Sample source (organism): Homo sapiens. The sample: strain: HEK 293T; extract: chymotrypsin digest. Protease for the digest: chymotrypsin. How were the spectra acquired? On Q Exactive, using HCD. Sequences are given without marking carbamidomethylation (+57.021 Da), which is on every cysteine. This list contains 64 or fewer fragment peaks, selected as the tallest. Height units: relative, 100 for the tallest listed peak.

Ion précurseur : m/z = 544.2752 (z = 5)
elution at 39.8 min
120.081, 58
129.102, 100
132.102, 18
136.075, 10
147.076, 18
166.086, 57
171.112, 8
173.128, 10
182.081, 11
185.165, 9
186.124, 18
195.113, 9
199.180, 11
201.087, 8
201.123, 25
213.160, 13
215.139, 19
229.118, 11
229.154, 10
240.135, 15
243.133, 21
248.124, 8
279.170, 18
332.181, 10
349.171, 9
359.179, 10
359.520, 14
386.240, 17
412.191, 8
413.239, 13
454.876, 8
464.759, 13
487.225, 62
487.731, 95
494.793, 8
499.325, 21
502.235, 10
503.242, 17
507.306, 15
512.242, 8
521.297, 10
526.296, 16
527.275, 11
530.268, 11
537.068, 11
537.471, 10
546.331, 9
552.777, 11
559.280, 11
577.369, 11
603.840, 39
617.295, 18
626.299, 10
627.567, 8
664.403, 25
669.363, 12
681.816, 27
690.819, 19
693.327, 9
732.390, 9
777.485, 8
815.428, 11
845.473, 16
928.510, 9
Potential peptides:
* EKHEDANKAVEEMN[Deamidated]GKEISGKIIF [good]
Modifications: deamidation on N14 | Calculated monoisotopic mass: 2716.3378 Da | Cleavages seen: 10 of 23 | Protein: Polyadenylate-binding protein 4 (PABPC4, Q13310) | Precursor neutral mass: 2716.340 Da | Order not fixed by the main ion series: E1-A9, V10-E11, G15-E17, G20-I22
Explained peaks:
120.081, 58 (immonium F)
129.102, 100 (?)
132.102, 18 (?)
136.075, 10 (?)
147.076, 18 (?)
166.086, 57 (y1)
171.112, 8 (?)
173.128, 10 (?)
182.081, 11 (?)
185.165, 9 (?)
186.124, 18 (?)
195.113, 9 (?)
199.180, 11 (?)
201.087, 8 (?)
201.123, 25 (?)
213.160, 13 (?)
215.139, 19 (?)
229.118, 11 (?)
229.154, 10 (?)
240.135, 15 (b2-H2O)
243.133, 21 (?)
248.124, 8 (?)
279.170, 18 (y2)
332.181, 10 (?)
349.171, 9 (?)
359.179, 10 (?)
359.520, 14 (?)
386.240, 17 (int(ISGK))
412.191, 8 (?)
413.239, 13 (?)
454.876, 8 (?)
464.759, 13 (?)
487.225, 62 (?)
487.731, 95 (?)
494.793, 8 (?)
499.325, 21 (?)
502.235, 10 (?)
503.242, 17 (b9-H2O^2)
507.306, 15 (?)
512.242, 8 (b9^2)
521.297, 10 (?)
526.296, 16 (?)
527.275, 11 (?)
530.268, 11 (?)
537.068, 11 (?)
537.471, 10 (?)
546.331, 9 (y10^2)
552.777, 11 (b10-H2O^2)
559.280, 11 (?)
577.369, 11 (y5)
603.840, 39 (y11^2)
617.295, 18 (b11-H2O^2)
626.299, 10 (b11^2)
627.567, 8 (?)
664.403, 25 (y6)
669.363, 12 (y12^2)
681.816, 27 (b12-H2O^2)
690.819, 19 (b12^2)
693.327, 9 (?)
732.390, 9 (?)
777.485, 8 (y7)
815.428, 11 (?)
845.473, 16 (?)
928.510, 9 (?)